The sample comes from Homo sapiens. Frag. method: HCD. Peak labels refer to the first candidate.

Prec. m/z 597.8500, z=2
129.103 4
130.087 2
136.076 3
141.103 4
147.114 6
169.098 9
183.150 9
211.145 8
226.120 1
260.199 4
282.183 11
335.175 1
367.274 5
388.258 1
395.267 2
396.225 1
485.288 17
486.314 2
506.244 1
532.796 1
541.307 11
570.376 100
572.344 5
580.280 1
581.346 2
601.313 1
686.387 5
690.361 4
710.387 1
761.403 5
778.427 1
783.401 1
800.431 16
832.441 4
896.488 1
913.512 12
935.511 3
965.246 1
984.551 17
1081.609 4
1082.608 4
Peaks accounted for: {"147.114": "y1 +K", "260.199": "y2 +L", "388.258": "y3 +Q", "572.344": "y5 +SP", "686.387": "y6 +N", "800.431": "y7 +N", "913.512": "y8 +L", "984.551": "y9 +A", "1081.609": "y10 +P", "541.307": "y10^2", "211.145": "b2 +IP", "282.183": "b3 +A", "395.267": "b4 +L", "710.387": "b7 +NNS", "129.103": "y1-H2O", "130.087": "y1-NH3", "783.401": "y7-NH3", "896.488": "y8-NH3", "532.796": "y10-NH3^2", "183.150": "a2", "367.274": "a4", "141.103": "internal PA-CO", "169.098": "internal PA", "226.120": "internal PQ", "396.225": "internal PALN", "1082.608": "y10 13C"}
Rank 1: IPALNNSPQLK
Reliability: very strong, 99%
Not ruled out: none in contention
Modified residues: none
Elemental formula: C53H91N15O16
Share of listed intensity explained: 50%
Protein: Sorting nexin-15 (SNX15, Q9NRS6)
Organism: Homo sapiens
Residues whose order the peaks leave open: none